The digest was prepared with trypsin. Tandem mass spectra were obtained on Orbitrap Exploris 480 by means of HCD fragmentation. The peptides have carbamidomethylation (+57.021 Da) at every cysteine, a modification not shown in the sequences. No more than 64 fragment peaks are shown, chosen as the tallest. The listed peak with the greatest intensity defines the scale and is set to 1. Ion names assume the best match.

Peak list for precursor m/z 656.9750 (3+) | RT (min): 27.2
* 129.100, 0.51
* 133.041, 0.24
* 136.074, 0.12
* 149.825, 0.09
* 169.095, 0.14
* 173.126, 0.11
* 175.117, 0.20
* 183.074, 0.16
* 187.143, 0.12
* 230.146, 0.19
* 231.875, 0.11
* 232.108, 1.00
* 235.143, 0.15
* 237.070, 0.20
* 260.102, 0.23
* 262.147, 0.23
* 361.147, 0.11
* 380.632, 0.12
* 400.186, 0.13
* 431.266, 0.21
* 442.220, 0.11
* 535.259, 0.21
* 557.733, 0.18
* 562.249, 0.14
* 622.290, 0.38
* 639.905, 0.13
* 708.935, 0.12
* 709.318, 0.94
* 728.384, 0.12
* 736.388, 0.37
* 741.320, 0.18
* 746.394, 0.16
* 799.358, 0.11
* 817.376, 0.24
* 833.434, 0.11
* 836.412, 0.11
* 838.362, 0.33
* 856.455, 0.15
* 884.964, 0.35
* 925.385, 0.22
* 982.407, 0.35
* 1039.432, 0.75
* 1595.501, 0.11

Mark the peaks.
{"a1": 133.041, "y1": 175.117, "internal TK": 230.146, "a2": 232.108, "b2": 260.102, "y2": 262.147, "b3": 361.147, "b8-H2O²⁺": 400.186, "internal PGSSL": 442.220, "y4": 535.259, "y5": 622.290, "y6": 709.318, "b8-H2O": 799.358, "b8": 817.376, "y7": 838.362, "y8": 925.385, "y9": 982.407, "y10": 1039.432}

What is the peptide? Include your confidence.
CVTKPGSSLGGSESSCISR (0.99)